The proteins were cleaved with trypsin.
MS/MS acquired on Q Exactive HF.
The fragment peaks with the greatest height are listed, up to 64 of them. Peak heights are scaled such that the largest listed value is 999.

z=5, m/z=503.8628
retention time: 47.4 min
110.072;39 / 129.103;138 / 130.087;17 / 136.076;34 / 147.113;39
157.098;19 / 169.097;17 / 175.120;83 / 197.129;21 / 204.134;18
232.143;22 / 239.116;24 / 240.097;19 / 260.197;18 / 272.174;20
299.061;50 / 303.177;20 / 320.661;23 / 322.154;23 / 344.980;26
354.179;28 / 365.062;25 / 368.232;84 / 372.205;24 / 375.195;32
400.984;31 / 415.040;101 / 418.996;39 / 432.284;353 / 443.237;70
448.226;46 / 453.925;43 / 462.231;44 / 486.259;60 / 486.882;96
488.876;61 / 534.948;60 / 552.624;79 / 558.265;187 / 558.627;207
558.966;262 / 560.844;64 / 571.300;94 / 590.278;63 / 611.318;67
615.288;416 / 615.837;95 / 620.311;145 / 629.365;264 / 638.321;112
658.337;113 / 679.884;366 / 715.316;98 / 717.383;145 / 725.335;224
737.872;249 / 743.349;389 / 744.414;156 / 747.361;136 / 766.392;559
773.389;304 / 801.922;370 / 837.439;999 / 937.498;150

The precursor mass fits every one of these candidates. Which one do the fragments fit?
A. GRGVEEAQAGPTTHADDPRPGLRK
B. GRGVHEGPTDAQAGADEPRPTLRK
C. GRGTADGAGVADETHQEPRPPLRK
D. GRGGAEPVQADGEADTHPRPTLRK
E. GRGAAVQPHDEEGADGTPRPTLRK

Answer: C, GRGTADGAGVADETHQEPRPPLRK. Counting the matched b and y ions gives 1 for A, 1 for B, 15 for C, 2 for D and 1 for E.

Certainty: near certain
Matched peaks: y1 at 147.113, y7(2+) at 432.284, y9(2+) at 560.844, y10(2+) at 629.365, y11(2+) at 679.884, y12(2+) at 744.414, y13(2+) at 801.922, y13(3+) at 534.948, y14(2+) at 837.439, y14(3+) at 558.627, b4 at 372.205, b5 at 443.237, b6 at 558.265, b7 at 615.288, b9 at 743.349, y1-H2O at 129.103, y1-NH3 at 130.087, b9-H2O at 725.335, b11-H2O(2+) at 448.226, internal-GV at 157.098, internal-TH at 239.116, imm(H) at 110.072, y14(3+) isotope at 558.966